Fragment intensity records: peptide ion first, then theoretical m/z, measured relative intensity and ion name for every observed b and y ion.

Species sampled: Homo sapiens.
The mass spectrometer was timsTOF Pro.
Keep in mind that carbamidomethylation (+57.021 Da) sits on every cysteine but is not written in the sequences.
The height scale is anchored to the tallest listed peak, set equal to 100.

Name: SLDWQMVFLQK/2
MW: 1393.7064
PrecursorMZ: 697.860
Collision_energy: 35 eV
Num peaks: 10
275.171 54 y_2
316.150 63 b_3
502.230 56 b_4
630.288 46 b_5
634.392 100 y_5
761.329 36 b_6
765.433 30 y_6
893.491 15 y_7
1079.571 39 y_8
1194.598 43 y_9

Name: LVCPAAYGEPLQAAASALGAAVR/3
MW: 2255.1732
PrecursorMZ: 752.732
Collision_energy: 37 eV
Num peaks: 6
473.283 59 y_5
586.367 13 y_6
744.436 79 y_8
815.473 100 y_9
886.510 53 y_10
961.445 78 b_9

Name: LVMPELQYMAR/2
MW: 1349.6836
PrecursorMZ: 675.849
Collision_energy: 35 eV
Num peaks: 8
377.197 65 y_3
540.260 100 y_4
570.296 41 b_5
668.318 48 y_5
781.403 60 y_6
910.445 52 y_7
1007.498 55 y_8
1138.538 73 y_9

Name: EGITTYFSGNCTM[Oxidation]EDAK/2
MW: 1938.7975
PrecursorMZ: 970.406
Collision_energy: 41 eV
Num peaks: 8
502.251 71 b_5
609.255 67 y_5
665.314 100 b_6
710.303 26 y_6
1041.398 44 y_9
1070.479 36 b_10
1128.430 26 y_10
1275.498 28 y_11

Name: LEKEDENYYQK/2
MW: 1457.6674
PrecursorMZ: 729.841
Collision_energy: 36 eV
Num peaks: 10
275.171 100 y_2
438.235 48 y_3
615.298 47 b_5
715.341 35 y_5
844.384 47 y_6
858.384 19 b_7
959.411 31 y_7
1021.447 36 b_8
1088.453 39 y_8
1216.548 61 y_9